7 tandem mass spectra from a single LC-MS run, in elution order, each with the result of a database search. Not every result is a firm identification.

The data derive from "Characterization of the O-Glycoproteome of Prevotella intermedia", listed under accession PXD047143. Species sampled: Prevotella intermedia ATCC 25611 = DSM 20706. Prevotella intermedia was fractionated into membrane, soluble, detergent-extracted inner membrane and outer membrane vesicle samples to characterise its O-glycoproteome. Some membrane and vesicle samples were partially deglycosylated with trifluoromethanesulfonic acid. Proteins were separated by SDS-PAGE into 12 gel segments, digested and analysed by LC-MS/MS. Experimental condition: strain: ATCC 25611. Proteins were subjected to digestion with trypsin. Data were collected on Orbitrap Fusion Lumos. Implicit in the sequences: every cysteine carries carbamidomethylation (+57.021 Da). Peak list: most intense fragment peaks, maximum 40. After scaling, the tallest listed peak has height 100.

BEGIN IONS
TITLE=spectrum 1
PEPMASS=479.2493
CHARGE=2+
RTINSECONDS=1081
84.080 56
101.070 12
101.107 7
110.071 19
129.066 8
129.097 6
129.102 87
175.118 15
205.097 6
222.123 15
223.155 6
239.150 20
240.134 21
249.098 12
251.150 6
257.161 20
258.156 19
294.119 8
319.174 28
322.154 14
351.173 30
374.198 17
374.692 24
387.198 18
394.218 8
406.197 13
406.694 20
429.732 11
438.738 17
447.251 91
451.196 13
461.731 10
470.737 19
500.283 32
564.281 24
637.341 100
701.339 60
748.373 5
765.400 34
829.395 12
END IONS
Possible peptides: {"KQHIEM(ox)R": 0.99}
Share of listed intensity explained: 73%
Bond coverage: 6 of 6
Stretches of unproven order: none
Annotated peaks:
175.12 → y1
322.15 → y2
451.20 → y3
564.28 → y4
701.34 → y5
351.17 → y5^2+
829.40 → y6
257.16 → b2
394.22 → b3
258.16 → y2-CH4SO
387.20 → y3-CH4SO
500.28 → y4-CH4SO
637.34 → y5-CH4SO
319.17 → y5-CH4SO^2+
765.40 → y6-CH4SO
406.20 → y6-H2O^2+
239.15 → b2-H2O
240.13 → b2-NH3
101.11 → a1
447.25 → precursor-CH4SO^2+
470.74 → precursor-NH3^2+
84.08 → Imm-K-NH3
101.07 → Imm-Q
110.07 → Imm-H

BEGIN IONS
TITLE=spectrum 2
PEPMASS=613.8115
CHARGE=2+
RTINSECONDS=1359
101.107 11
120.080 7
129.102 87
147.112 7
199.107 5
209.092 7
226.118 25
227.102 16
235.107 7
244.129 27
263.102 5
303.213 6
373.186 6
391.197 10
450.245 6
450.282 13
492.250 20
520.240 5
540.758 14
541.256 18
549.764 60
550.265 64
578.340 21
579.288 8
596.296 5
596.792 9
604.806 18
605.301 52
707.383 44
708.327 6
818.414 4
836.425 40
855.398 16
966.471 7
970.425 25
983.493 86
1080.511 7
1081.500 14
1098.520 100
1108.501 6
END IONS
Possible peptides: {"KDFEEQFRK": 0.99}
Share of listed intensity explained: 88%
Bond coverage: 8 of 8
Stretches of unproven order: none
Annotated peaks:
147.11 → y1
303.21 → y2
450.28 → y3
578.34 → y4
707.38 → y5
836.43 → y6
983.49 → y7
492.25 → y7^2+
1098.52 → y8
549.76 → y8^2+
244.13 → b2
391.20 → b3
520.24 → b4
1080.51 → b8
540.76 → b8^2+
129.10 → y1-H2O
818.41 → y6-H2O
966.47 → y7-NH3
1081.50 → y8-NH3
226.12 → b2-H2O
227.10 → b2-NH3
373.19 → b3-H2O
101.11 → a1
604.81 → precursor-H2O^2+
605.30 → precursor-NH3^2+
235.11 → internal-DF-CO
263.10 → internal-DF
120.08 → Imm-F
550.27 → y8^2+ iso1

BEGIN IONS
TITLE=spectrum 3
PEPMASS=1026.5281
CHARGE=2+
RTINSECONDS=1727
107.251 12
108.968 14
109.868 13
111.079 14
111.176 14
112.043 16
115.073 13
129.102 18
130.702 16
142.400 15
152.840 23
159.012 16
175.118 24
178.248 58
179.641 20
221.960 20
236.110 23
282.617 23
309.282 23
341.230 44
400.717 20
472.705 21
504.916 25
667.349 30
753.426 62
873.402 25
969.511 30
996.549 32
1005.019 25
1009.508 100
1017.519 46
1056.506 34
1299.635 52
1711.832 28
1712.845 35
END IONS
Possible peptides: {"AIRPVTDKDIYSGSNYPR": 0.60}
Annotated peaks:
175.12 → y1
1056.51 → y9
1299.64 → y11
1711.83 → y15
341.23 → b3
753.43 → b7
996.55 → b9
1017.52 → precursor-H2O^2+
1712.85 → y15 iso1

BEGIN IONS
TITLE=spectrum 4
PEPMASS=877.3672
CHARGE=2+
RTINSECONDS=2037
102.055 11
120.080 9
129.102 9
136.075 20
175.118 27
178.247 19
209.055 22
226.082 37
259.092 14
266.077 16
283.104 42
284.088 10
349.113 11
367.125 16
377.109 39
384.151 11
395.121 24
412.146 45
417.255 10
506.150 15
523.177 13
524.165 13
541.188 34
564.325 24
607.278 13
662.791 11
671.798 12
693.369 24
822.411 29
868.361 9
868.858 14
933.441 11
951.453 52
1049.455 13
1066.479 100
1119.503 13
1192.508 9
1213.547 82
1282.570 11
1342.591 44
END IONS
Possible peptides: {"(pyro)-QNGEEFDEEEFNKR": 0.99}
Share of listed intensity explained: 82%
Bond coverage: 11 of 13
Stretches of unproven order: Q1-N2, N12-K13
Annotated peaks:
175.12 → y1
417.26 → y3
564.33 → y4
693.37 → y5
822.41 → y6
951.45 → y7
1066.48 → y8
1213.55 → y9
607.28 → y9^2+
1342.59 → y10
671.80 → y10^2+
226.08 → b2
283.10 → b3
412.15 → b4
541.19 → b5
933.44 → y7-H2O
1049.46 → y8-NH3
662.79 → y10-H2O^2+
209.06 → b2-NH3
266.08 → b3-NH3
395.12 → b4-NH3
523.18 → b5-H2O
524.17 → b5-NH3
384.15 → a4
868.36 → precursor-H2O^2+
868.86 → precursor-NH3^2+
259.09 → internal-EE
102.06 → Imm-E
120.08 → Imm-F

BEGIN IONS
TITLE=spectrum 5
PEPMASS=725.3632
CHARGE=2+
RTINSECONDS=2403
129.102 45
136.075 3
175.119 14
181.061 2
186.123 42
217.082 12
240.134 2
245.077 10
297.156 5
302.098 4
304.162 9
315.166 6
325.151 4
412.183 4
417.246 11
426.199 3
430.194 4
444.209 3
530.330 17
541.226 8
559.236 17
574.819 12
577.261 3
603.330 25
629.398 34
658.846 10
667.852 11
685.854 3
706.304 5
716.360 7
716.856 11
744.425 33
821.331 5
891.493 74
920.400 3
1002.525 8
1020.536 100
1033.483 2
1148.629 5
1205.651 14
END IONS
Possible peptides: {"DEGKEFDVLIER": 0.99}
Share of listed intensity explained: 89%
Bond coverage: 11 of 11
Stretches of unproven order: none
Annotated peaks:
175.12 → y1
304.16 → y2
417.25 → y3
530.33 → y4
629.40 → y5
744.43 → y6
891.49 → y7
1020.54 → y8
1148.63 → y9
574.82 → y9^2+
1205.65 → y10
603.33 → y10^2+
667.85 → y11^2+
245.08 → b2
302.10 → b3
430.19 → b4
559.24 → b5
706.30 → b6
821.33 → b7
920.40 → b8
1033.48 → b9
1002.53 → y8-H2O
658.85 → y11-H2O^2+
412.18 → b4-H2O
541.23 → b5-H2O
217.08 → a2
716.36 → precursor-H2O^2+
716.86 → precursor-NH3^2+
186.12 → internal-GK
297.16 → internal-EGK-H2O
315.17 → internal-EGK
444.21 → internal-EGKE

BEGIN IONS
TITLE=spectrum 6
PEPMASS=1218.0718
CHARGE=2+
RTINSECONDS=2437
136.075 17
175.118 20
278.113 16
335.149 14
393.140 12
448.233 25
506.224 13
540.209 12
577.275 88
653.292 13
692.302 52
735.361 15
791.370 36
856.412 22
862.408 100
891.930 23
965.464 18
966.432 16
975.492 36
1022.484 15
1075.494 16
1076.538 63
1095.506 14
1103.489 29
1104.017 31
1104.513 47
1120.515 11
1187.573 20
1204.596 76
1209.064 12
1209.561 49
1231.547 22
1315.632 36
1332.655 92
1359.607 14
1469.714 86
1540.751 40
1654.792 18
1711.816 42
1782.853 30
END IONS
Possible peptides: {"IDYNFAGNAHQQTIAVDELCR": 0.99}
Share of listed intensity explained: 99%
Bond coverage: 19 of 20
Stretches of unproven order: I1-D2
Annotated peaks:
175.12 → y1
335.15 → y2
448.23 → y3
577.28 → y4
692.30 → y5
791.37 → y6
862.41 → y7
975.49 → y8
1076.54 → y9
1204.60 → y10
1332.66 → y11
1469.71 → y12
735.36 → y12^2+
1540.75 → y13
1654.79 → y14
1711.82 → y15
856.41 → y15^2+
1782.85 → y16
891.93 → y16^2+
965.46 → y17^2+
1022.48 → y18^2+
1104.02 → y19^2+
506.22 → b4
653.29 → b5
966.43 → b9
1103.49 → b10
1231.55 → b11
1359.61 → b12
1187.57 → y10-NH3
1315.63 → y11-NH3
1095.51 → y19-NH3^2+
1075.49 → a10
1209.06 → precursor-H2O^2+
1209.56 → precursor-NH3^2+
278.11 → internal-YN
393.14 → internal-DYN
540.21 → internal-DYNF
136.08 → Imm-Y
1104.51 → y19^2+ iso1

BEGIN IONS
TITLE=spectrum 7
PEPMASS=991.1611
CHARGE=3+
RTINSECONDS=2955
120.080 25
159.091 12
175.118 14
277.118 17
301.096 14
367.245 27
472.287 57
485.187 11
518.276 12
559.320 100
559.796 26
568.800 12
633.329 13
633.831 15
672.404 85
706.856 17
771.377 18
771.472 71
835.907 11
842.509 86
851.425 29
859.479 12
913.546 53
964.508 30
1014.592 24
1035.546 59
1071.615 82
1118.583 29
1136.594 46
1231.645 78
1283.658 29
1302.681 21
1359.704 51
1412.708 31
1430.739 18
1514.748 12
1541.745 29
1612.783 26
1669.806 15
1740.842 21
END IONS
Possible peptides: {"RPIPEEELATFEEAGACGTAAVISPISR": 0.99}
Share of listed intensity explained: 96%
Bond coverage: 20 of 27
Stretches of unproven order: R1-I3, P4-E7, P25-S27
Annotated peaks:
175.12 → y1
472.29 → y4
559.32 → y5
672.40 → y6
771.47 → y7
842.51 → y8
913.55 → y9
1014.59 → y10
1071.62 → y11
1231.65 → y12
1302.68 → y13
1359.70 → y14
1430.74 → y15
367.25 → b3
851.43 → b7
964.51 → b8
1035.55 → b9
518.28 → b9^2+
1136.59 → b10
568.80 → b10^2+
1283.66 → b11
1412.71 → b12
706.86 → b12^2+
1541.75 → b13
771.38 → b13^2+
1612.78 → b14
1669.81 → b15
1740.84 → b16
835.91 → y17-H2O^2+
1118.58 → b10-H2O
559.80 → b10-H2O^2+
633.33 → b11-H2O^2+
277.12 → internal-FE
485.19 → internal-PEEE
120.08 → Imm-F
633.83 → b11-H2O^2+ iso1